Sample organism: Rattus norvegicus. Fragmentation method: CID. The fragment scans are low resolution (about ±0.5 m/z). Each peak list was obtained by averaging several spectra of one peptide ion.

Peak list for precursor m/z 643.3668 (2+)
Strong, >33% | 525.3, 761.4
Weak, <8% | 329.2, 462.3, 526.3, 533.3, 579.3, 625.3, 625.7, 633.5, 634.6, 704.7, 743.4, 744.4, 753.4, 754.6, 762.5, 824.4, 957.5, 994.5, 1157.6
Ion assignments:
329.2 y3+
462.3 b4+
525.3 y5+
526.3 y5+ 13C
533.3 b5+
743.4 b7-H2O+
753.4 y7+
754.6 y7+ 13C
761.4 b7+
762.5 b7+ 13C
824.4 y8+
957.5 b9+
994.5 y10+
1157.6 y11+
Best hit: KYGLALDPVPGR, probability 0.99
PTMs: none | Bonds covered: 6 of 11 | Source protein: Protein bassoon (Bsn, O88778) | Residues the ladder does not order: G3-L4, L6-D7, P8-V9, P10-R12